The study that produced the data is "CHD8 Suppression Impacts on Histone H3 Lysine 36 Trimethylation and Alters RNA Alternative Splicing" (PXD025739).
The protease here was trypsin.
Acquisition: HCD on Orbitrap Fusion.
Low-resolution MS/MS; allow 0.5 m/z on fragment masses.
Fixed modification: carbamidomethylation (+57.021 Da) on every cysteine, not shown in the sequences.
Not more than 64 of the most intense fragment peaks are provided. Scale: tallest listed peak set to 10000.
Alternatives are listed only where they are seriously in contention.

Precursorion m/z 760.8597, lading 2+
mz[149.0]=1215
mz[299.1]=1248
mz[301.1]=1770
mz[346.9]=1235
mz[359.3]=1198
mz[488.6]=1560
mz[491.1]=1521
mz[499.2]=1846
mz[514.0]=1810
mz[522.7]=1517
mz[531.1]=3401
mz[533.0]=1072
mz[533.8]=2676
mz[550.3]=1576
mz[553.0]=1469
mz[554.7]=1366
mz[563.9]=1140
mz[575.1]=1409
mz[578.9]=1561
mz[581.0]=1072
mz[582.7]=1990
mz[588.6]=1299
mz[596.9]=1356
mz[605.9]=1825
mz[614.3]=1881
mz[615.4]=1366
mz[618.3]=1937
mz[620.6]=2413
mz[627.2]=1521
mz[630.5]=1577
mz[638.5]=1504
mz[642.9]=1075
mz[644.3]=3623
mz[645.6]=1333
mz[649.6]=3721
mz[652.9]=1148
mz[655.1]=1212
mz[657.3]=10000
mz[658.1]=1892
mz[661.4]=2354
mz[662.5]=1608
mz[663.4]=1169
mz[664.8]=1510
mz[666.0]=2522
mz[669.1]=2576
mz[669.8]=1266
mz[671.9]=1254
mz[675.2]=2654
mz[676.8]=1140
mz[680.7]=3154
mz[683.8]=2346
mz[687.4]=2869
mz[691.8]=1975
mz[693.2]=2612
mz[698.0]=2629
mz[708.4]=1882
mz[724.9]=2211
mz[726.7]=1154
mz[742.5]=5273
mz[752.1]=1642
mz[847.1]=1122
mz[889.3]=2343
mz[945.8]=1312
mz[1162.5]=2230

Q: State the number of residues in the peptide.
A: Length: 15 residues.

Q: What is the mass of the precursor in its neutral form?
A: The m/z less the proton mass (1.00728), all multiplied by 2, is 1519.705 Da.

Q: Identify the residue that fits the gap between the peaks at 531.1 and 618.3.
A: Here the gap is 87.2, a match for serine (S) with its residue mass of 87.0.

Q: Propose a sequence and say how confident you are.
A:
* TEKGESSSPSPSAEK (98%)

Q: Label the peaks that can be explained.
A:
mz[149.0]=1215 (unknown)
mz[299.1]=1248 (unknown)
mz[301.1]=1770 (unknown)
mz[346.9]=1235 (unknown)
mz[359.3]=1198 (b3+)
mz[488.6]=1560 (unknown)
mz[491.1]=1521 (unknown)
mz[499.2]=1846 (unknown)
mz[514.0]=1810 (unknown)
mz[522.7]=1517 (unknown)
mz[531.1]=3401 (y5+)
mz[533.0]=1072 (unknown)
mz[533.8]=2676 (unknown)
mz[550.3]=1576 (unknown)
mz[553.0]=1469 (unknown)
mz[554.7]=1366 (unknown)
mz[563.9]=1140 (unknown)
mz[575.1]=1409 (unknown)
mz[578.9]=1561 (unknown)
mz[581.0]=1072 (unknown)
mz[582.7]=1990 (unknown)
mz[588.6]=1299 (unknown)
mz[596.9]=1356 (unknown)
mz[605.9]=1825 (unknown)
mz[614.3]=1881 (b6-H2O+)
mz[615.4]=1366 (unknown)
mz[618.3]=1937 (y6+)
mz[620.6]=2413 (unknown)
mz[627.2]=1521 (unknown)
mz[630.5]=1577 (unknown)
mz[638.5]=1504 (unknown)
mz[642.9]=1075 (unknown)
mz[644.3]=3623 (unknown)
mz[645.6]=1333 (unknown)
mz[649.6]=3721 (unknown)
mz[652.9]=1148 (unknown)
mz[655.1]=1212 (unknown)
mz[657.3]=10000 (unknown)
mz[658.1]=1892 (unknown)
mz[661.4]=2354 (unknown)
mz[662.5]=1608 (unknown)
mz[663.4]=1169 (unknown)
mz[664.8]=1510 (unknown)
mz[666.0]=2522 (unknown)
mz[669.1]=2576 (unknown)
mz[669.8]=1266 (unknown)
mz[671.9]=1254 (unknown)
mz[675.2]=2654 (unknown)
mz[676.8]=1140 (unknown)
mz[680.7]=3154 (unknown)
mz[683.8]=2346 (unknown)
mz[687.4]=2869 (unknown)
mz[691.8]=1975 (unknown)
mz[693.2]=2612 (unknown)
mz[698.0]=2629 (unknown)
mz[708.4]=1882 (unknown)
mz[724.9]=2211 (unknown)
mz[726.7]=1154 (unknown)
mz[742.5]=5273 (unknown)
mz[752.1]=1642 (precursor-H2O++)
mz[847.1]=1122 (unknown)
mz[889.3]=2343 (y9+)
mz[945.8]=1312 (unknown)
mz[1162.5]=2230 (y12+)

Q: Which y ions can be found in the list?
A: y5, y6, y9 and y12.

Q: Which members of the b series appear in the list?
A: b3.

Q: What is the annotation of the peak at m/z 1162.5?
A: The peak at m/z 1162.5 is y12+: the last 12 residues (GESSSPSPSAEK), charge 1+.